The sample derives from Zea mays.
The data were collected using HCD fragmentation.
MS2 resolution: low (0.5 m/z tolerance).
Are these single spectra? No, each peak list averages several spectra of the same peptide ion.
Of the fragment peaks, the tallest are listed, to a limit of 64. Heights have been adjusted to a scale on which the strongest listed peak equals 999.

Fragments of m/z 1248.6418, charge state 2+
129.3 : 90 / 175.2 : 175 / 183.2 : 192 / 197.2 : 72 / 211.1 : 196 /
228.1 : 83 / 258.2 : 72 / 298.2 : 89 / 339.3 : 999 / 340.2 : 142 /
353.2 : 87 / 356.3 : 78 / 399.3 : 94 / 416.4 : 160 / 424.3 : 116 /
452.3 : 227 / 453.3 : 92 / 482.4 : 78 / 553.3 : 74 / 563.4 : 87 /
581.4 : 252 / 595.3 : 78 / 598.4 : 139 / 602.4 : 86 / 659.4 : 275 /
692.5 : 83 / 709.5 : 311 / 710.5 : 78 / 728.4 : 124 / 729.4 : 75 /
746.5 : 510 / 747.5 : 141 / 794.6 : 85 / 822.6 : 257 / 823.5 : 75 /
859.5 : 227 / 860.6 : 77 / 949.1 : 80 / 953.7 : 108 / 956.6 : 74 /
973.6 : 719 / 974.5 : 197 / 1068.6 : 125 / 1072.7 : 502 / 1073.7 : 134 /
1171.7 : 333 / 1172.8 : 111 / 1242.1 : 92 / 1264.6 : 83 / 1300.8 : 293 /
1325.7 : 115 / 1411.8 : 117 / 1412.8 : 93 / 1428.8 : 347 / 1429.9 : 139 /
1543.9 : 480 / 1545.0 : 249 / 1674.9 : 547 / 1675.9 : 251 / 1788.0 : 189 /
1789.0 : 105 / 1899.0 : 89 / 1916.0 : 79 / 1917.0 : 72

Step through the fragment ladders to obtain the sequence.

Precursor m/z 1248.6418, charge 2+, neutral mass 2495.269 Da.

y ladder, starting at 19.018 for water plus a proton, read from the C-terminus:
y1 175.2: +156.2 = R
y3 416.4: +241.2 = a gap consistent with K/Q + L/I
y? 602.4: +186.0 = a gap consistent with W, or A + D, or E + G, or S + V
y? 659.4: +57.0 = G
y? 746.5: +87.1 = S
y? 859.5: +113.0 = L/I
y? 973.6: +114.1 = N
y? 1072.7: +99.1 = V
y? 1171.7: +99.0 = V
y? 1300.8: +129.1 = E
y? 1428.8: +128.0 = K/Q
y? 1543.9: +115.1 = D
y? 1674.9: +131.0 = M
y? 1788.0: +113.1 = L/I
y? 1916.0: +128.0 = K/Q
Last y ion to MH+: 580.3 = an unassigned stretch

With a proton (1.007) as the starting point, the b ladder from the N-terminus reads:
b2 211.1: +210.1 = a gap consistent with L/I + P
b3 339.3: +128.2 = K/Q
b4 452.3: +113.0 = L/I
b5 581.4: +129.1 = E
b6 709.5: +128.1 = K/Q
b7 822.6: +113.1 = L/I
b8 953.7: +131.1 = M
b9 1068.6: +114.9 = D
b11 1325.7: +257.1 = a gap consistent with A + W, or E + K/Q, or R + T

These steps get as far as [210.1 Da](K/Q)LE(K/Q)LMD(K/Q)EVVNLSG[186.0 Da][241.2 Da]R, leaving the gaps open. Each L may be isoleucine.

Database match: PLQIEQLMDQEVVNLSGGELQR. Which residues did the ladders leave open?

- PL: calculated 210.137, observed 210.1
- GE: calculated 186.064, observed 186.0
- LQ: calculated 241.143, observed 241.2
Peptide mass: 2495.269 Da (calculated).

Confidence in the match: 0.99
Peak annotations:
y1	175.2
a2	183.2
b2	211.1
b3	339.3
y3-NH3	399.3
y3	416.4
a4	424.3
b4	452.3
b4 isotope	453.3
a5	553.3
b5-H2O	563.4
b5	581.4
y5	602.4
y6	659.4
b6-NH3	692.5
b6	709.5
b6 isotope	710.5
y7-H2O	728.4
y7	746.5
y7 isotope	747.5
a7	794.6
b7	822.6
b7 isotope	823.5
y8	859.5
y8 isotope	860.6
b8	953.7
y9-NH3	956.6
y9	973.6
y9 isotope	974.5
b9	1068.6
y10	1072.7
y10 isotope	1073.7
y11	1171.7
y11 isotope	1172.8
y12	1300.8
b11	1325.7
y13-NH3	1411.8
y13-NH3 isotope	1412.8
y13	1428.8
y13 isotope	1429.9
y14	1543.9
y14 isotope	1545.0
y15	1674.9
y15 isotope	1675.9
y16	1788.0
y16 isotope	1789.0
y17-NH3	1899.0
y17	1916.0
y17 isotope	1917.0